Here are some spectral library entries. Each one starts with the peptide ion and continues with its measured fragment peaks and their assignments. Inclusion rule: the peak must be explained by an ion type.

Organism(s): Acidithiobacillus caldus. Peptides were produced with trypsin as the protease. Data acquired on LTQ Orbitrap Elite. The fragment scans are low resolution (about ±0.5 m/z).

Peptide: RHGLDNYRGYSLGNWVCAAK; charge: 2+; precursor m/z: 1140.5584
562.29 | 105 b5-17
563.35 | 41 b5-17 M+1
579.34 | 995 b5
580.33 | 269 b5 M+1
677.38 | 96 y6
693.37 | 37 b6
791.37 | 41 y7
848.41 | 53 y8
945.10 | 72 b16^2+
995.50 | 174 b8-17
996.46 | 82 b8-17 M+1
1012.55 | 106 b8
1067.55 | 464 b19^2+
1131.58 | 615 precursor-18^2+
1268.62 | 252 y12
1269.65 | 108 y12 M+1
1587.72 | 85 y14
1684.78 | 213 y15-17
1685.72 | 123 y15-17 M+1
1701.75 | 999 y15
1702.75 | 956 y15 M+1
1799.73 | 73 y16-17
Estimated probability: 99%